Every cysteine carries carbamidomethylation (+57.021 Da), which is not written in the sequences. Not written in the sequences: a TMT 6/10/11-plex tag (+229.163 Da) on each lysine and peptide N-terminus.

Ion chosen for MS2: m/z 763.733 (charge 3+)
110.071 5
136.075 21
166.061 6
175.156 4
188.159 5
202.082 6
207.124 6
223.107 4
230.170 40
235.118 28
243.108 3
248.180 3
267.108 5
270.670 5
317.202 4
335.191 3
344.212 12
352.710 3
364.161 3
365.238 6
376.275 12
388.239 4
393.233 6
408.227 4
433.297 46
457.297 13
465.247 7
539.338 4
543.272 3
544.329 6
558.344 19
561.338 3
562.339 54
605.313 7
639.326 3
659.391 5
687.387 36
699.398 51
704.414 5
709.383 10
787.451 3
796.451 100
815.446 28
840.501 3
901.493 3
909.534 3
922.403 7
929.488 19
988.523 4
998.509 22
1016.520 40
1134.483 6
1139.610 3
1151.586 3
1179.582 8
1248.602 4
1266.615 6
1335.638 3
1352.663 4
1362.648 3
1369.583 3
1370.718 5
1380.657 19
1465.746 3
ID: NLTEQNSYSNIPHEGK
Confidence: 0.99
Modifications: only the fixed ones
Elemental formula: C93[13C]8H159N25[15N]2O33
Backbone bonds with an ion: 15 of 15
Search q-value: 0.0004
Protein match: Constitutive coactivator of PPAR-gamma-like protein 1 (FAM120A, Q6A0A9)
Protein's organism: Mus musculus
Peaks accounted for:
110.071 5 immonium H
136.075 21 immonium Y
166.061 6 ?
175.156 4 ?
188.159 5 ?
202.082 6 int(NS)
207.124 6 int(PH-CO)
223.107 4 ?
230.170 40 whole tag
235.118 28 int(PH)
243.108 3 int(QN)
248.180 3 ?
267.108 5 int(HE)
270.670 5 ?
317.202 4 ?
335.191 3 ?
344.212 12 b1
352.710 3 ?
364.161 3 int(PHE)
365.238 6 ?
376.275 12 y1
388.239 4 ?
393.233 6 ?
408.227 4 ?
433.297 46 y2
457.297 13 b2
465.247 7 ?
539.338 4 ?
543.272 3 ?
544.329 6 y3-H2O
558.344 19 b3
561.338 3 ?
562.339 54 y3
605.313 7 ?
639.326 3 ?
659.391 5 a4
687.387 36 b4
699.398 51 y4
704.414 5 ?
709.383 10 ?
787.451 3 a5
796.451 100 y5
815.446 28 b5
840.501 3 ?
901.493 3 a6
909.534 3 y6
922.403 7 ?
929.488 19 b6
988.523 4 a7
998.509 22 b7-H2O
1016.520 40 b7
1134.483 6 ?
1139.610 3 ?
1151.586 3 a8
1179.582 8 b8
1248.602 4 b9-H2O
1266.615 6 b9
1335.638 3 ?
1352.663 4 a10
1362.648 3 b10-H2O
1369.583 3 ?
1370.718 5 ?
1380.657 19 b10
1465.746 3 ?

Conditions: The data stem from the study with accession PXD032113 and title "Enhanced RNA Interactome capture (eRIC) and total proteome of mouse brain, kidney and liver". The sample is from Mus musculus. The sample: strain: C57BL/6J; genotype: wild type. Digestion of the proteins employed trypsin. MS/MS acquired on Orbitrap Fusion Lumos.